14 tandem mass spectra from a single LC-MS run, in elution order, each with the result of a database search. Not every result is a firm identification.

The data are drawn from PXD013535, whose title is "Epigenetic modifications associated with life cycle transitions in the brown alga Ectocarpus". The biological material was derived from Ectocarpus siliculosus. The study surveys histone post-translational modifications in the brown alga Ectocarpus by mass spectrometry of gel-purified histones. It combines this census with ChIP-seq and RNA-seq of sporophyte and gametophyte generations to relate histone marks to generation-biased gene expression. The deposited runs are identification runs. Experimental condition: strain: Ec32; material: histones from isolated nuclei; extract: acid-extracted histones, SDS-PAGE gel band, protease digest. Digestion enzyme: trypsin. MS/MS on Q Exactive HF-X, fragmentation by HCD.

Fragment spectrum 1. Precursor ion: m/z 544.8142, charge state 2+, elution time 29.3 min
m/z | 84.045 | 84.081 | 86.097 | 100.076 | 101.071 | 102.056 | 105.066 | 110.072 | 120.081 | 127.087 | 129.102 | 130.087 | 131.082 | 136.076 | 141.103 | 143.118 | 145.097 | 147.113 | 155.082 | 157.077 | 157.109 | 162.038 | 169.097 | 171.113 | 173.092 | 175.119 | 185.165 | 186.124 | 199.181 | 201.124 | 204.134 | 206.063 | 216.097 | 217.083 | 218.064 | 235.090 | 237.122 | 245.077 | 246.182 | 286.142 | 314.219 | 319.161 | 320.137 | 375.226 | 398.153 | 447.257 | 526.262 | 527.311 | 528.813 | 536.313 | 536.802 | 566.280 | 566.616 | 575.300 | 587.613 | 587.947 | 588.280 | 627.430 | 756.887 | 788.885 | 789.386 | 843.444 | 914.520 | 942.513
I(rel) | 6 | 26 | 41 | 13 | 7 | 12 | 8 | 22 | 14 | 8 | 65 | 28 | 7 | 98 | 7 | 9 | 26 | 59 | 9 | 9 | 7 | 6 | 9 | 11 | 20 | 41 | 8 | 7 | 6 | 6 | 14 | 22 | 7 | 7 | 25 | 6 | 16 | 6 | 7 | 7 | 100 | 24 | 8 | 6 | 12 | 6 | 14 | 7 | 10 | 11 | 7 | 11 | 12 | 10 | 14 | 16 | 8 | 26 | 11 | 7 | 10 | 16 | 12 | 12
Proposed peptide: RTVWVSGGVK
Confidence: very likely, 90%
Bond coverage: 3 of 9
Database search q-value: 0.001
Precursor neutral mass: 1087.614 Da
Peak annotations: imm(K-NH3) = 84.081; y1-H2O = 129.102; y1-NH3 = 130.087; y1 = 147.113; y2 = 246.182; y5 = 447.257; b8 = 843.444; y9-H2O = 914.520; b9 = 942.513

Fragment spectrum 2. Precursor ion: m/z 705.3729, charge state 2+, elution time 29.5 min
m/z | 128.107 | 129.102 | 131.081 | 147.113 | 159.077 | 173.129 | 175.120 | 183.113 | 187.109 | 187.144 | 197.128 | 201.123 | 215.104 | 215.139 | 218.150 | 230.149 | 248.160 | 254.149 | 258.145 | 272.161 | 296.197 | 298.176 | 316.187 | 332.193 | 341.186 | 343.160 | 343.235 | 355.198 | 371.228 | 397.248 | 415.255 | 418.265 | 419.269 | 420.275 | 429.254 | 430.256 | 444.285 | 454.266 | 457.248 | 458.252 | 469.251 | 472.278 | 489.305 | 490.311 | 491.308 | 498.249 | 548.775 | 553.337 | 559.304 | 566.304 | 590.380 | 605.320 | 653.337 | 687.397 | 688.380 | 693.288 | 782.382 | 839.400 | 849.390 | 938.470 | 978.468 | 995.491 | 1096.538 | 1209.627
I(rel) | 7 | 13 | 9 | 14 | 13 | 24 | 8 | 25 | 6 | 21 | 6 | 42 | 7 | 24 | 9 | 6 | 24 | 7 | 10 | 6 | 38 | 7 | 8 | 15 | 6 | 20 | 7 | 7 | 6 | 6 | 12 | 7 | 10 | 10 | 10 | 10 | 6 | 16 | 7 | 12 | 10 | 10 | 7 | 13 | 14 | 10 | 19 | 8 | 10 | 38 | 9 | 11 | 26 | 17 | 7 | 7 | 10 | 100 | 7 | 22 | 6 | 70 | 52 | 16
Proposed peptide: VTLTGVGESPHNAK
Confidence: near certain, 99%
Bond coverage: 12 of 13
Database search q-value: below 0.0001
Precursor neutral mass: 1408.731 Da
Peak annotations: y1-H2O = 129.102; int. TG-CO = 131.081; y1 = 147.113; int. TG = 159.077; a2 = 173.129; b2-H2O = 183.113; int. TL-CO = 187.144; int. TL-H2O = 197.128; b2 = 201.123; int. TL = 215.139; y2 = 218.150; int. LTG-H2O = 254.149; int. TGV = 258.145; int. LTG = 272.161; b3-H2O = 296.197; int. TLT-H2O = 298.176; int. TLT = 316.187; y3 = 332.193; int. GVGE = 343.160; int. LTGV = 371.228; b4-H2O = 397.248; b4 = 415.255; a5 = 444.285; b5-H2O = 454.266; y4 = 469.251; b5 = 472.278; y10 2+ = 498.249; y11 2+ = 548.775; b6-H2O = 553.337; y5 = 566.304; y12 2+ = 605.320; y6 = 653.337; y7 = 782.382; y8 = 839.400; y9 = 938.470; y10-NH3 = 978.468; y10 = 995.491; y11 = 1096.538; y12 = 1209.627

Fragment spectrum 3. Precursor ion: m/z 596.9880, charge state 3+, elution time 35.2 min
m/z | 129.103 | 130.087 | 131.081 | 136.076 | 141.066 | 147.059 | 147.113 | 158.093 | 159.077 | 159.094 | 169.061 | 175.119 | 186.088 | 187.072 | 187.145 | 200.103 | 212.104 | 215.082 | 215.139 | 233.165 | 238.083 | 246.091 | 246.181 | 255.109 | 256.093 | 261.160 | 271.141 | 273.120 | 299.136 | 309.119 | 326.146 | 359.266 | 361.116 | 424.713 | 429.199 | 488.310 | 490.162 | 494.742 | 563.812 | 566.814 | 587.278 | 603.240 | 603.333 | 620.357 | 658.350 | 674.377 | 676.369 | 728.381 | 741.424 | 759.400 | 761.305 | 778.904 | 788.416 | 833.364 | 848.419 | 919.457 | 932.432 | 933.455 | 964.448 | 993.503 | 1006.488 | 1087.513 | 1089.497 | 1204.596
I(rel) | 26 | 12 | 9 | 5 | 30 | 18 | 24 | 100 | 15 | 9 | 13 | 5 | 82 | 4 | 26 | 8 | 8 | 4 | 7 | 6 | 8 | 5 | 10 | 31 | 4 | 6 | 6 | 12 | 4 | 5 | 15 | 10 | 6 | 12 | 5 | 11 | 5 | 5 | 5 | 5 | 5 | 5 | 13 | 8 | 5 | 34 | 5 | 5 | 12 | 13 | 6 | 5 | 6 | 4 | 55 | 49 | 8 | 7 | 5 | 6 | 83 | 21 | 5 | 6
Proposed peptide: TLELKPHSTTAFTNTK
Confidence: toss-up, 60%
Other possibilities: other (toss-up, 40%)
Precursor neutral mass: 1787.942 Da
Peak annotations: y1-H2O = 129.103; y1-NH3 = 130.087; y1 = 147.113; a2 = 187.145; b2 = 215.139; y14-H2O 2+ = 778.904; y11 = 1204.596

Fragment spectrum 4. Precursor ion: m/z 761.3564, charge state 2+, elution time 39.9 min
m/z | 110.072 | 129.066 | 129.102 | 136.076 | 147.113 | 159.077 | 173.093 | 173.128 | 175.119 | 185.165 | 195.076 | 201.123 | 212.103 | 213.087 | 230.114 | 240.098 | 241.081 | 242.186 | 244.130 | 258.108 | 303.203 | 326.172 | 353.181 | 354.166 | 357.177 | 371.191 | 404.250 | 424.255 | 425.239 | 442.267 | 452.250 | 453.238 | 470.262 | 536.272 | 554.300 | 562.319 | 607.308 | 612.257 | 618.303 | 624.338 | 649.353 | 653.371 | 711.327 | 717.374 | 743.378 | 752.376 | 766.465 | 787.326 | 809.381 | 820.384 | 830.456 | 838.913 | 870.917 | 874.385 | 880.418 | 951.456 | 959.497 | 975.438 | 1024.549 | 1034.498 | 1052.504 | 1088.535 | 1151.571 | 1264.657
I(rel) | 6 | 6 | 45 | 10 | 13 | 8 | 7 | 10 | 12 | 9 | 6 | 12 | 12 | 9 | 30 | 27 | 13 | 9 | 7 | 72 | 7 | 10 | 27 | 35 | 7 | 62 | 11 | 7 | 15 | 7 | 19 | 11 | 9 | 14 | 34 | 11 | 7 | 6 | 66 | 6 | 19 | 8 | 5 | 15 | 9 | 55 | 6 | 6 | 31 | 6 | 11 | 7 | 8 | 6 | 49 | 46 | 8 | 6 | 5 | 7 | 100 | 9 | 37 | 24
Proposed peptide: TGAGM[+15.9949]EELVPM[+15.9949]QAR
Confidence: very likely, 90%
Bond coverage: 8 of 13
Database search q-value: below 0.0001
Precursor neutral mass: 1520.698 Da
Peak annotations: b2 = 159.077; y1 = 175.119; b3-H2O = 212.103; b3 = 230.114; y5 = 618.303; y6-CH4SO = 653.371; y6 = 717.374; b8-H2O = 787.326; y7 = 830.456; y8 = 959.497; y9-CH4SO = 1024.549; y9 = 1088.535

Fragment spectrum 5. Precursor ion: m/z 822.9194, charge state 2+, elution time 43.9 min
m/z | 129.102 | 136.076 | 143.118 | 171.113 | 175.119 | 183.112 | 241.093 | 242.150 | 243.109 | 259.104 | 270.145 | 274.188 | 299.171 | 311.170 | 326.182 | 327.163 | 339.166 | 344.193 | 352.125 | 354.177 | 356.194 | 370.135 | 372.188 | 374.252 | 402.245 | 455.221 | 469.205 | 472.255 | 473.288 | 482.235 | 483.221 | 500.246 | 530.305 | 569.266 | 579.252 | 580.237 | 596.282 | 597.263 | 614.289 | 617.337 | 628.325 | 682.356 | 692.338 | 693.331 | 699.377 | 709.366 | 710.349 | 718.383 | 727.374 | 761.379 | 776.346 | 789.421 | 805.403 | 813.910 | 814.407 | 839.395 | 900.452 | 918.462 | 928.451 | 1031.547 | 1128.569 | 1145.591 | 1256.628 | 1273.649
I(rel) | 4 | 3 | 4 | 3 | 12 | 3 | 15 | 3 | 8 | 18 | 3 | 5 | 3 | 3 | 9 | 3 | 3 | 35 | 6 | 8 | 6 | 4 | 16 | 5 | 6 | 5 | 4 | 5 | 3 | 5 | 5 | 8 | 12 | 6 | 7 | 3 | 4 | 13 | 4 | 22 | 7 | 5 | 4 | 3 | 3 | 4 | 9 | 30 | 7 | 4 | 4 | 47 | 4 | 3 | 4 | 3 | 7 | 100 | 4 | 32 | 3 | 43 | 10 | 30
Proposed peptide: GGSGIQNIEATSGAQVR
Confidence: near certain, 99%
Bond coverage: 13 of 16
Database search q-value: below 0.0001
Precursor neutral mass: 1643.824 Da
Peak annotations: int. GI-CO = 143.118; int. GI = 171.113; y1 = 175.119; b4-H2O = 241.093; int. IQ = 242.150; int. QN = 243.109; b4 = 259.104; y2 = 274.188; int. GIQ = 299.171; a5 = 344.193; b5-H2O = 354.177; int. IQN = 356.194; b5 = 372.188; y3 = 402.245; a6 = 472.255; y4 = 473.288; b6-H2O = 482.235; b6-NH3 = 483.221; b6 = 500.246; y5 = 530.305; b7-H2O = 596.282; b7-NH3 = 597.263; b7 = 614.289; y6 = 617.337; y12-H2O 2+ = 628.325; a8 = 699.377; b8-H2O = 709.366; b8-NH3 = 710.349; y7 = 718.383; b8 = 727.374; y8 = 789.421; precursor-H2O 2+ = 813.910; precursor-NH3 2+ = 814.407; b9-NH3 = 839.395; y9-H2O = 900.452; y9 = 918.462; y10 = 1031.547; y11-NH3 = 1128.569; y11 = 1145.591; y12-NH3 = 1256.628; y12 = 1273.649

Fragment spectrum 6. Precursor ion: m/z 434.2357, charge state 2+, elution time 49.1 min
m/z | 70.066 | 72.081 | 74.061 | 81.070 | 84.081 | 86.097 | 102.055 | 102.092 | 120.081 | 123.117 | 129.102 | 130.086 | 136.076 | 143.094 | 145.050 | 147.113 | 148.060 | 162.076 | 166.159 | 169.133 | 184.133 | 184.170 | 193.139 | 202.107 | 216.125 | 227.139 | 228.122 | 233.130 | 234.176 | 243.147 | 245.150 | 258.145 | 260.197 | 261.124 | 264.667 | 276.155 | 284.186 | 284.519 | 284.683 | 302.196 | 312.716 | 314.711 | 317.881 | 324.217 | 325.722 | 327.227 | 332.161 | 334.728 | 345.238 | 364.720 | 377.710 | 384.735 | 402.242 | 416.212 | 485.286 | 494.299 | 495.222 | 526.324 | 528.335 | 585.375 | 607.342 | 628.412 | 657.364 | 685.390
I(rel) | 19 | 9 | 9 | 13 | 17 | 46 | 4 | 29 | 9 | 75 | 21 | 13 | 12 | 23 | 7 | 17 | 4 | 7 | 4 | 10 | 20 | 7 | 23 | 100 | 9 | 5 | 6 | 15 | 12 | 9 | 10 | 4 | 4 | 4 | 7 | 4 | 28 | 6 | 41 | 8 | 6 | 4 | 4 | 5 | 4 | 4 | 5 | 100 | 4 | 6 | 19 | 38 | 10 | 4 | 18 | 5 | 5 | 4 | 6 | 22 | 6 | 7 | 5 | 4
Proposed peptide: M[+15.9949]IAFLEK
Confidence: very likely, 90%
Bond coverage: 4 of 6
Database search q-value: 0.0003
Precursor neutral mass: 866.457 Da
Peak annotations: imm(K-NH3) = 84.081; imm(L/I) = 86.097; imm(E) = 102.055; imm(F) = 120.081; y1-H2O = 129.102; y1-NH3 = 130.086; y1 = 147.113; a2 = 233.130; y2-H2O = 258.145; b2 = 261.124; y2 = 276.155; b3 = 332.161; y5 = 607.342

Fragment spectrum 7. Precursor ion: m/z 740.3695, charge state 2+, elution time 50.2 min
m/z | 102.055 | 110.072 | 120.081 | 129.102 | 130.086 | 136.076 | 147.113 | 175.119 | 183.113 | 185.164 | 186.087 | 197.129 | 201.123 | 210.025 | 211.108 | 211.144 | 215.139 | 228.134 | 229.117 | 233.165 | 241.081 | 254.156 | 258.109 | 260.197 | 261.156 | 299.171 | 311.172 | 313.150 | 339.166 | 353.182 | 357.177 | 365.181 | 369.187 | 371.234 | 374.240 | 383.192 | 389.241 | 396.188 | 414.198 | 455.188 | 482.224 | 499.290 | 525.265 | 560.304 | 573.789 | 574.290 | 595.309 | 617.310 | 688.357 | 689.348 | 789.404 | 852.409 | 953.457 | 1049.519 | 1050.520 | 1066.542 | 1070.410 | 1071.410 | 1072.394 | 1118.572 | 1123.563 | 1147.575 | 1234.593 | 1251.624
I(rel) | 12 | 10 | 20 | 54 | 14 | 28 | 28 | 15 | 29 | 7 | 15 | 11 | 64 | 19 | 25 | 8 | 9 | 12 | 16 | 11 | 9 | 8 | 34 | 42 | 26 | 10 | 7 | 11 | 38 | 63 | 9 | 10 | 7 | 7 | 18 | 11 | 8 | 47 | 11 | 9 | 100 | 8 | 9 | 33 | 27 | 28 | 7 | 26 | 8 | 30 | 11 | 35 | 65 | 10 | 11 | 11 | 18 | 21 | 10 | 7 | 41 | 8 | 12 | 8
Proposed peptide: EVQGLTYEGELNK
Confidence: near certain, 99%
Bond coverage: 10 of 12
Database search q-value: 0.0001
Precursor neutral mass: 1478.724 Da
Peak annotations: a1 = 102.055; y1-H2O = 129.102; y1-NH3 = 130.086; imm(Y) = 136.076; y1 = 147.113; int. QG = 186.087; int. LT-H2O = 197.129; a2 = 201.123; b2-H2O = 211.108; int. LT = 215.139; int. VQ = 228.134; b2 = 229.117; y2 = 261.156; int. QGL = 299.171; b3-H2O = 339.166; b3 = 357.177; y3 = 374.240; b4-H2O = 396.188; b4 = 414.198; y9-NH3 2+ = 525.265; y5 = 560.304; y11-H2O 2+ = 617.310; y6 = 689.348; y7 = 852.409; y8 = 953.457; y9-NH3 = 1049.519; y9-NH3 isotope = 1050.520; y9 = 1066.542; y10 = 1123.563; y11-NH3 = 1234.593; y11 = 1251.624

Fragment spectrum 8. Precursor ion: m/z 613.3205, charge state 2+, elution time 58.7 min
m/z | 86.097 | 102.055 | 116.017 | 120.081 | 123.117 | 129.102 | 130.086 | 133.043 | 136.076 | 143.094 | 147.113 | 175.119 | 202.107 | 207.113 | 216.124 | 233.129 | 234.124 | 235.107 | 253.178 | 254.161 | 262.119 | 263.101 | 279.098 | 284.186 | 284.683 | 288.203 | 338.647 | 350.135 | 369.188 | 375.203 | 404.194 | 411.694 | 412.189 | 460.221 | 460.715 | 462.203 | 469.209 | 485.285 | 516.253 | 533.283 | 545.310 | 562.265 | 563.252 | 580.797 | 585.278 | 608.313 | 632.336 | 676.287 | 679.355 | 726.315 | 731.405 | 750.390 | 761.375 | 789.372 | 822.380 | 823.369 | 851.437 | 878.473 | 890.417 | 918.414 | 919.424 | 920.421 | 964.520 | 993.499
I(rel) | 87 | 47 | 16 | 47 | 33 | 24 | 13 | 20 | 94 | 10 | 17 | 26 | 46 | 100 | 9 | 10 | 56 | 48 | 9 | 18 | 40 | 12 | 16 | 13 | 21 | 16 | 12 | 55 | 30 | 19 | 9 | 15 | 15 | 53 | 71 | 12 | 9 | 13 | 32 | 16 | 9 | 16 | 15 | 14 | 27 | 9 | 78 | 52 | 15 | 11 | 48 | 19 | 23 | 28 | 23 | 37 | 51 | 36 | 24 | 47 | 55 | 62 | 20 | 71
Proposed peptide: NFITAASFAQR
Confidence: near certain, 99%
Bond coverage: 6 of 10
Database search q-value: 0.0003
Precursor neutral mass: 1224.626 Da
Peak annotations: imm(L/I) = 86.097; imm(F) = 120.081; y1 = 175.119; a2 = 234.124; b2 = 262.119; b3 = 375.203; y5 = 608.313; y6 = 679.355; y7 = 750.390; y8 = 851.437; y9 = 964.520
Another precursor seems to contribute: AYDFVSQELR, 2+, precursor 614.30. Ions: b2 = 235.107; y2 = 288.203; b3 = 350.135; y5 = 632.336; y6 = 731.405; y7 = 878.473; y8 = 993.499

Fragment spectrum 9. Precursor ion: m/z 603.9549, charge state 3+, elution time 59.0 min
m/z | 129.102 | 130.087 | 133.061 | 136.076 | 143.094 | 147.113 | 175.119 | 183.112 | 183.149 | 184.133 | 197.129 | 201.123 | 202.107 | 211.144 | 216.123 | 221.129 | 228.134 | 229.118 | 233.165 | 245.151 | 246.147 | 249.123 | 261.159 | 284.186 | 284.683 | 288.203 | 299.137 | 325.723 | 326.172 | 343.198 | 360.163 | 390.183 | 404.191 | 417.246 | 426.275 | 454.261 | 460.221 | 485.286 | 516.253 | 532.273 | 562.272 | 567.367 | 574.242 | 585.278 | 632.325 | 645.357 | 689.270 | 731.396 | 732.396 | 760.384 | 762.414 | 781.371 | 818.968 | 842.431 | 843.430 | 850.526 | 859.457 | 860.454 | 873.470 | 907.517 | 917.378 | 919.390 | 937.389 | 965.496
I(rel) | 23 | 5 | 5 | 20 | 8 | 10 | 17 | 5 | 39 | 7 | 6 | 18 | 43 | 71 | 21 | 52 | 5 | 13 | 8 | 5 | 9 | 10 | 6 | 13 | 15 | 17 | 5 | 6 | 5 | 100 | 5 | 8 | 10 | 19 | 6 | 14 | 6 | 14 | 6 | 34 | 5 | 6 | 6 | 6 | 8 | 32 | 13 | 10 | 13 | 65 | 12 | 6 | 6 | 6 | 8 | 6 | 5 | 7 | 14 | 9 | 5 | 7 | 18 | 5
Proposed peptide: TFDKDGSGEIDLDELR
Confidence: near certain, 99%
Bond coverage: 8 of 15
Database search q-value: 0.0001
Precursor neutral mass: 1808.843 Da
Peak annotations: y1 = 175.119; a2 = 221.129; b2 = 249.123; y2 = 288.203; y3 = 417.246; y4 = 532.273; y5 = 645.357; y6 = 760.384; y14 2+ = 781.371; y7 = 873.470; b9 = 937.389

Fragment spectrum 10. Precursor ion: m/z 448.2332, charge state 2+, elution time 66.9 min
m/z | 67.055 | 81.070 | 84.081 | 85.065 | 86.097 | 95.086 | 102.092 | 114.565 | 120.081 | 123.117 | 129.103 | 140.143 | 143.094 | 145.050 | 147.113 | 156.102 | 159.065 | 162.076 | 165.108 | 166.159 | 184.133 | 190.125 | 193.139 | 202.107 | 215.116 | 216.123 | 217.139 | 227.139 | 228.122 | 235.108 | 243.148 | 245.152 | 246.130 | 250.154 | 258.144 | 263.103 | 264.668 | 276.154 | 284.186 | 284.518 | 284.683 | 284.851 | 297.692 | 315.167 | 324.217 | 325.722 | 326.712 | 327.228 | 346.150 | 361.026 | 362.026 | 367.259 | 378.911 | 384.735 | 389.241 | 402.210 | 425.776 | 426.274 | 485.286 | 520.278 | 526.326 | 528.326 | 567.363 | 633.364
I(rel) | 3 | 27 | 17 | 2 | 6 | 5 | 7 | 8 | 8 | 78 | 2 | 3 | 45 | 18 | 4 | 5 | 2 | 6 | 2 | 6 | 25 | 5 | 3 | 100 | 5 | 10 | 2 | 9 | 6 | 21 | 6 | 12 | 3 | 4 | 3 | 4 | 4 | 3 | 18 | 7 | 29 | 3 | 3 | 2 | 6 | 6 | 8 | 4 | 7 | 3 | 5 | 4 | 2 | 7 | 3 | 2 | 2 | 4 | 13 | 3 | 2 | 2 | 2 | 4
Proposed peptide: DFLMLEK
Confidence: very likely, 90%
Bond coverage: 5 of 6
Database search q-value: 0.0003
Precursor neutral mass: 894.452 Da
Peak annotations: imm(K-NH3) = 84.081; imm(L/I) = 86.097; imm(F) = 120.081; y1-H2O = 129.103; y1 = 147.113; a2 = 235.108; y2-H2O = 258.144; b2 = 263.103; y2 = 276.154; y3 = 389.241; y4 = 520.278; y5 = 633.364

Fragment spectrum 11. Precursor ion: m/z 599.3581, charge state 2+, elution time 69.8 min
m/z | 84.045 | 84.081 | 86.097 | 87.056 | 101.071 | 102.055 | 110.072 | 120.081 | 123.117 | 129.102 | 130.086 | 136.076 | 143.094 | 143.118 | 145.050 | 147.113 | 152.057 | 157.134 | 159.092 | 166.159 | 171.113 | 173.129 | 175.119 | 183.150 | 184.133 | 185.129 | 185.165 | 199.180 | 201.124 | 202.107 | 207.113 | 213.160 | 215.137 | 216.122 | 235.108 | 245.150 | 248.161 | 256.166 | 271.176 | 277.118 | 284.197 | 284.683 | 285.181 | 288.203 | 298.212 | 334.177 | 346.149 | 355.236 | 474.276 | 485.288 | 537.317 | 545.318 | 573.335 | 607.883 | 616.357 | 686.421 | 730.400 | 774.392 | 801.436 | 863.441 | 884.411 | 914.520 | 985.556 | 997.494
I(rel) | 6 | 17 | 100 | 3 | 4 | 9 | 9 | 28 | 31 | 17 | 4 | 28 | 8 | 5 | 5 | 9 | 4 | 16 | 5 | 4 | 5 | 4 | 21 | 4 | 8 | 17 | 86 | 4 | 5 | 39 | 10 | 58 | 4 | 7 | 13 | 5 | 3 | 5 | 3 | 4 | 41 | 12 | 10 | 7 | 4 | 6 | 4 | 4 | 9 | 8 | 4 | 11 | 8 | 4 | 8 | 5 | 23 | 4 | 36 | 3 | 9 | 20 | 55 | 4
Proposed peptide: VIALANAAWIR
Confidence: near certain, 99%
Bond coverage: 8 of 10
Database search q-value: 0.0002
Precursor neutral mass: 1196.702 Da
Peak annotations: imm(L/I) = 86.097; imm(N) = 87.056; int. IA-CO = 157.134; imm(W) = 159.092; y1 = 175.119; int. IA = 185.129; a2 = 185.165; b2 = 213.160; int. ALA = 256.166; y2-NH3 = 271.176; b3 = 284.197; y2 = 288.203; int. IAL = 298.212; y4 = 545.318; y5 = 616.357; y6 = 730.400; y7 = 801.436; y8 = 914.520; y9 = 985.556

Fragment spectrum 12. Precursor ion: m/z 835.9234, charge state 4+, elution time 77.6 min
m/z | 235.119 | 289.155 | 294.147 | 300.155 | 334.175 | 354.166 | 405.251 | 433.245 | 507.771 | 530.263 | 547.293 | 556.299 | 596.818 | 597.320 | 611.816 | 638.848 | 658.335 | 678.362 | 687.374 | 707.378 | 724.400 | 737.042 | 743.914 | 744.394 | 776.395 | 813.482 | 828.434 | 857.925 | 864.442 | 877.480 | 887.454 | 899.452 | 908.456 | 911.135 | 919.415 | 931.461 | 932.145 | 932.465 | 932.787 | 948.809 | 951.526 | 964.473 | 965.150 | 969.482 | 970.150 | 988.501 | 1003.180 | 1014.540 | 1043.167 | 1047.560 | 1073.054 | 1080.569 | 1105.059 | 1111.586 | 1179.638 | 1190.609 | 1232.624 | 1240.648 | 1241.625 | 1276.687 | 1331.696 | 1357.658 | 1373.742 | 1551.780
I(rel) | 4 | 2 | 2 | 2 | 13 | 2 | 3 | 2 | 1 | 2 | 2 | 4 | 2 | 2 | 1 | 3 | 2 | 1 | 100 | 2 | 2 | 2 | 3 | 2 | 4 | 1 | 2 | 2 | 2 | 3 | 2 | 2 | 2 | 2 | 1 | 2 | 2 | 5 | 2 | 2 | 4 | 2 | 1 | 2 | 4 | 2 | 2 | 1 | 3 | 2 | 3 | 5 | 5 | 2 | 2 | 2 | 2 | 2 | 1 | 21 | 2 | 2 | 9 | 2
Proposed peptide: YGLVNADQTGLPHIFYPVDEPHGIIQATM[+15.9949]K
Confidence: very likely, 90%
Bond coverage: 14 of 29
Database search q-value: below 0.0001
Precursor neutral mass: 3339.664 Da
Peak annotations: y2 = 294.147; b3 = 334.175; a4 = 405.251; b4 = 433.245; y9 2+ = 507.771; b5-NH3 = 530.263; b5 = 547.293; y10 2+ = 556.299; y11-H2O 2+ = 611.816; int. PHIFY = 658.335; y6 = 707.378; y19 3+ = 737.042; y14-CH4SO 2+ = 744.394; y14 2+ = 776.395; y8-CH4SO = 813.482; y15 2+ = 857.925; y8 = 877.480; y24 3+ = 908.456; y16 2+ = 931.461; y25 3+ = 932.145; y26 3+ = 970.150; y27 3+ = 1003.180; y9 = 1014.540; y19-CH4SO 2+ = 1073.054; y19 2+ = 1105.059; y10 = 1111.586; y11 = 1240.648; y14 = 1551.780

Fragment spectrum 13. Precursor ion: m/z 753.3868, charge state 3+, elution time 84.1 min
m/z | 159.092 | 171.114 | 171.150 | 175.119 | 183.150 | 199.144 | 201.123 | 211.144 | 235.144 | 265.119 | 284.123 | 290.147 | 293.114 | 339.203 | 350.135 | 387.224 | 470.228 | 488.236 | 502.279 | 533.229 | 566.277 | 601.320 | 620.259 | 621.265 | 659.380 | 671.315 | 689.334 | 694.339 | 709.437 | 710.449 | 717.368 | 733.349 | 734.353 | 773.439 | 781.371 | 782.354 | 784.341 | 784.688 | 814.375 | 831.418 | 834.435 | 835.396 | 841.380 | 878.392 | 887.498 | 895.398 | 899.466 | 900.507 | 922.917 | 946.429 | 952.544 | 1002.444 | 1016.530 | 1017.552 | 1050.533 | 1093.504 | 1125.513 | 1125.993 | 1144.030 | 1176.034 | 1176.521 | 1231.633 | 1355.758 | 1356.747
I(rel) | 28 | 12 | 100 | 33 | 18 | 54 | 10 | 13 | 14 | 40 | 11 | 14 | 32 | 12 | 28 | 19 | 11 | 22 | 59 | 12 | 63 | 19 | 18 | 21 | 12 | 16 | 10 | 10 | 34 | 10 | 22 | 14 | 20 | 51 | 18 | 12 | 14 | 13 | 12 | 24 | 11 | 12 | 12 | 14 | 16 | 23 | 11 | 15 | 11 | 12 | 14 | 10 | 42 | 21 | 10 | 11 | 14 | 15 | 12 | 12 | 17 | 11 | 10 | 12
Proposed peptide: QGFSAPTPIQSQGWPM[+15.9949]ALLGR
Confidence: very likely, 90%
Bond coverage: 5 of 20
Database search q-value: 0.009
Precursor neutral mass: 2257.139 Da
Peak annotations: imm(W) = 159.092; y1 = 175.119; y7 2+ = 387.224; b7-H2O = 671.315; b7 = 689.334; y7-CH4SO = 709.437; y7 = 773.439; b9 = 899.466; y9-CH4SO = 952.544; y11 = 1231.633

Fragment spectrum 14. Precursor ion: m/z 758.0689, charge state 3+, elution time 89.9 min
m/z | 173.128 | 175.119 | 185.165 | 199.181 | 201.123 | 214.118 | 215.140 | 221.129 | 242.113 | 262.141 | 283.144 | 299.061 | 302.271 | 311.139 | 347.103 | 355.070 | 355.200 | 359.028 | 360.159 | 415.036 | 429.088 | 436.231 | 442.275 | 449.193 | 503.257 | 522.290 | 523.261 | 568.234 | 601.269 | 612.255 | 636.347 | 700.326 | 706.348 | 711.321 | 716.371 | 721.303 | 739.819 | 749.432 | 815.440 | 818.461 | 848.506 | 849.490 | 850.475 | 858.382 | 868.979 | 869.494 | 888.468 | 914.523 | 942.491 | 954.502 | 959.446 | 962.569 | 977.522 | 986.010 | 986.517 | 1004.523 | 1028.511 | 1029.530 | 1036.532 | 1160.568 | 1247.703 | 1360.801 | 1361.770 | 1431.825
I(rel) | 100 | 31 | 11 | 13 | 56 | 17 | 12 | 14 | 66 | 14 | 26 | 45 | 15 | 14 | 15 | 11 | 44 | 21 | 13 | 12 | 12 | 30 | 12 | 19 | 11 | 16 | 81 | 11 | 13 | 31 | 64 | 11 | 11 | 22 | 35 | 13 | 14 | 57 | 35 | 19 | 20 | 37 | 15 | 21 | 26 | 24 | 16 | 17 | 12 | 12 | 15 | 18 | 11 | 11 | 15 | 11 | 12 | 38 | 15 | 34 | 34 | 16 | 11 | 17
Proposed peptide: SLTSM[+15.9949]TGFALGDLLAQKFIDK
Confidence: near certain, 99%
Bond coverage: 12 of 20
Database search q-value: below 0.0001
Precursor neutral mass: 2271.185 Da
Peak annotations: a2 = 173.128; b2 = 201.123; y2 = 262.141; y4 = 522.290; y15 2+ = 818.461; y7 = 849.490; y16 2+ = 868.979; y17 2+ = 942.491; y8 = 962.569; y18-NH3 2+ = 977.522; y18 2+ = 986.010; y18 2+ isotope = 986.517; y19 2+ = 1036.532; y11 = 1247.703; y12 = 1360.801; y13 = 1431.825